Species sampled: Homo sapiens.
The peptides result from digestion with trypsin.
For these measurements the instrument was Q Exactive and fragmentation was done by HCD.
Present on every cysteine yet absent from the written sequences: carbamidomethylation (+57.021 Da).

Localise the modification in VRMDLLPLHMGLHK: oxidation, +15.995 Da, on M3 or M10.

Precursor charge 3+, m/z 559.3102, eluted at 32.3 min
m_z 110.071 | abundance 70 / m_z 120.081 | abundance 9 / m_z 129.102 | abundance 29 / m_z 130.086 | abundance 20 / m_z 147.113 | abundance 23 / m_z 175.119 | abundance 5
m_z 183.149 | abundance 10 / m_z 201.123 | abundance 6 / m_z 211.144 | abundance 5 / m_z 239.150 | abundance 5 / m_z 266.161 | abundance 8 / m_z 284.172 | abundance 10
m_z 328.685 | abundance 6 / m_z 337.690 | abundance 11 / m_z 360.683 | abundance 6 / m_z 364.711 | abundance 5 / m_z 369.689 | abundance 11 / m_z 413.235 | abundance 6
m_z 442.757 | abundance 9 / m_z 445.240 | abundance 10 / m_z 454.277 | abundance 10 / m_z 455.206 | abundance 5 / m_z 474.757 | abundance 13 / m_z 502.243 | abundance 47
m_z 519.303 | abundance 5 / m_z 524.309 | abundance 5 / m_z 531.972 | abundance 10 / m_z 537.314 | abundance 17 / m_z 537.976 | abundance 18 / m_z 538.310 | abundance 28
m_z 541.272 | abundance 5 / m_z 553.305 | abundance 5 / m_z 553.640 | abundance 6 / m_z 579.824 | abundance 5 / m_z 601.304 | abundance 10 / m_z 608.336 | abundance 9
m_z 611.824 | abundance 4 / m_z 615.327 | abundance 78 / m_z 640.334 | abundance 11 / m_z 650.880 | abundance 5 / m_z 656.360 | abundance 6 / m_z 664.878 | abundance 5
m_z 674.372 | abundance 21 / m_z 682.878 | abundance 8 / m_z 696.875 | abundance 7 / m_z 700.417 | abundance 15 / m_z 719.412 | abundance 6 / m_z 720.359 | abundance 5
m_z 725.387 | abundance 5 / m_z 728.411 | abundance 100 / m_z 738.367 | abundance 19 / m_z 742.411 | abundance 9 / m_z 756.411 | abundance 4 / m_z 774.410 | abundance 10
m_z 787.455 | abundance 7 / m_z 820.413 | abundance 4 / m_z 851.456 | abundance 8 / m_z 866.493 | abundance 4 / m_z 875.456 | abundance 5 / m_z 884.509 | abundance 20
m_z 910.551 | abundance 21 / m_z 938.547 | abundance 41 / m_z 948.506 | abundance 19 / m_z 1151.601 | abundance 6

The location is M10: VRMDLLPLHM[+15.9949]GLHK. Take b4 at 502.243, b5 at 615.327 and b6 at 728.411: this evidence fits M10 and not M3.

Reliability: high
Identified fragments: 147.11 = y1, 284.17 = y2, 454.28 = y4, 738.37 = y6, 369.69 = y6^2, 851.46 = y7, 948.51 = y8, 474.76 = y8^2, 502.24 = b4, 615.33 = b5, 728.41 = b6, 364.71 = b6^2, 413.24 = b7^2, 938.55 = b8, 538.31 = b9^2, 611.82 = b10^2, 640.33 = b11^2, 696.88 = b12^2, 129.10 = y1-H2O, 130.09 = y1-NH3, 266.16 = y2-H2O, 537.31 = y5-CH4SO, 674.37 = y6-CH4SO, 337.69 = y6-CH4SO^2, 787.46 = y7-CH4SO, 884.51 = y8-CH4SO, 442.76 = y8-CH4SO^2, 239.15 = b2-NH3, 120.08 = b2-NH3^2, 700.42 = a6, 910.55 = a8, 537.98 = parent-CH4SO^3, 553.31 = parent-H2O^3, 183.15 = LP-CO internal, 211.14 = LP internal, 455.21 = LHM[+15.9949]G internal, 110.07 = imm H, 553.64 = parent-H2O^3 isotope